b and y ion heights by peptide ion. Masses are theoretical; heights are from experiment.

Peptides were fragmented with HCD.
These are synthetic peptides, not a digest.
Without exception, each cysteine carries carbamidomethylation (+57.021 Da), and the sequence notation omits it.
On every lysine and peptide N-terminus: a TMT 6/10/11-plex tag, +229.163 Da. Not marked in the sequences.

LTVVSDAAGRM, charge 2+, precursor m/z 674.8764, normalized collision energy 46
150.058	10	y1
306.159	5	y2
343.254	100	b1
363.181	7	y3
434.218	6	y4
444.302	64	b2
505.255	92	y5
543.370	71	b3
620.282	4	y6
642.439	23	b4
707.314	9	y7
729.471	8	b5
806.383	5	y8
844.498	43	b6
905.451	4	y9
915.535	8	b7
1006.499	7	y10

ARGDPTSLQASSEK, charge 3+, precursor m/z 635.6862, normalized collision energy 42
229.158	3	b2^2
257.669	1	b3^2
301.207	1	b1
315.182	100	b4^2
363.708	1	b5^2
376.276	26	y1
414.232	5	b6^2
457.308	3	b2
457.748	18	b7^2
505.318	11	y2
514.290	10	b8^2
578.320	20	b9^2
592.350	18	y3
613.838	3	b10^2
629.357	27	b4
679.382	27	y4
750.419	23	y5
827.457	2	b6
878.478	6	y6
914.489	6	b7
991.562	1	y7
1027.573	4	b8
1276.695	2	y10

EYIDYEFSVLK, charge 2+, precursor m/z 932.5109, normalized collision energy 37
359.213	72	b1
376.276	70	y1
489.360	51	y2
522.276	67	b2
588.428	17	y3
635.360	27	b3
675.460	26	y4
750.387	100	b4
822.529	26	y5
913.450	22	b5
951.571	13	y6
1042.493	38	b6
1114.635	23	y7
1189.562	15	b7
1229.661	14	y8
1276.594	17	b8
1342.746	7	y9
1375.662	6	b9
1488.746	5	b10
1505.809	6	y10

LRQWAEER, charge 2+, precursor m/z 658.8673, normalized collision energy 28
175.119	80	y1
304.162	100	y2
343.254	7	b1
407.250	2	b4^2
433.204	2	y3
442.769	3	b5^2
487.744	3	y7^2
499.355	11	b2
504.241	4	y4
507.290	10	b6^2
571.811	14	b7^2
627.414	3	b3
690.321	8	y5
813.493	3	b4
818.379	12	y6
884.530	7	b5
974.480	1	y7
1013.573	48	b6
1142.616	38	b7